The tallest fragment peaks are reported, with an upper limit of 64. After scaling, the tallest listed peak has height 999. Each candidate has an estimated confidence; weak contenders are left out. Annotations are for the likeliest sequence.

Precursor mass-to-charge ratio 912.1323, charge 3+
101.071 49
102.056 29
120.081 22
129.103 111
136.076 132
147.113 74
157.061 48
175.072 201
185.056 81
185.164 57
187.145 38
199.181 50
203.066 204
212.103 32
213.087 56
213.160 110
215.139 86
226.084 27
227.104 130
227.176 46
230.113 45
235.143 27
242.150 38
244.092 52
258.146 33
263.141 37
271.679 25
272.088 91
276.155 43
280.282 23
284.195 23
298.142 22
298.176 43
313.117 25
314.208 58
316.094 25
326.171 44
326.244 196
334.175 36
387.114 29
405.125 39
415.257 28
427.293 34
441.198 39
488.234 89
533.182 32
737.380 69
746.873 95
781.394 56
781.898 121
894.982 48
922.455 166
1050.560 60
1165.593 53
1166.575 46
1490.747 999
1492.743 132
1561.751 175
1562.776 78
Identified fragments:
m/z 147.113: y1+
m/z 276.155: y2+
m/z 737.380: y6+
m/z 922.455: y8+
m/z 1050.560: y9+
m/z 1165.593: y10+
m/z 1490.747: y13+
m/z 781.394: y14++
m/z 203.066: b2+
m/z 405.125: b4+
m/z 533.182: b5+
m/z 129.103: y1-H2O+
m/z 258.146: y2-H2O+
m/z 185.056: b2-H2O+
m/z 272.088: b3-H2O+
m/z 387.114: b4-H2O+
m/z 175.072: a2+
m/z 185.164: int(LV-CO)
m/z 187.145: int(TL-CO)
m/z 199.181: int(LL-CO)
m/z 212.103: int(QT-H2O)
m/z 213.160: int(LV)
m/z 215.139: int(TL)
m/z 227.104: int(PE)
m/z 227.176: int(LL)
m/z 230.113: int(QT)
m/z 242.150: int(LQ)
m/z 244.092: int(DQ)
m/z 298.142: int(APE)
m/z 314.208: int(TLV)
m/z 326.171: int(PEV)
m/z 326.244: int(LVL)
m/z 334.175: int(GYL)
m/z 415.257: int(TTLV)
m/z 427.293: int(TLVL)
m/z 441.198: int(PEVD)
m/z 101.071: immonium Q
m/z 102.056: immonium E
m/z 136.076: immonium Y
Best match: DSSDQTTLVLLAPEVDKGQGYLQEK 0.90
Modifications: none
Formula: C118H192N30O44
Calculated monoisotopic mass: 2733.3709 Da
Share of listed intensity explained: 76%
Protein: Uncharacterized protein TP-0789 domain-containing protein (TPE_1911, S5ZVP8)
Position in protein: 72-96
Measured neutral mass: 2733.375 Da
Stretches of unproven order: D1-S2, S3-D4, T6-L11, P13-V15, G18-Q19, G20-Q23

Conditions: Sample conditions: organism: Treponema pedis; material: cell pellet. Proteolysis: trypsin. Acquisition was done on Q Exactive.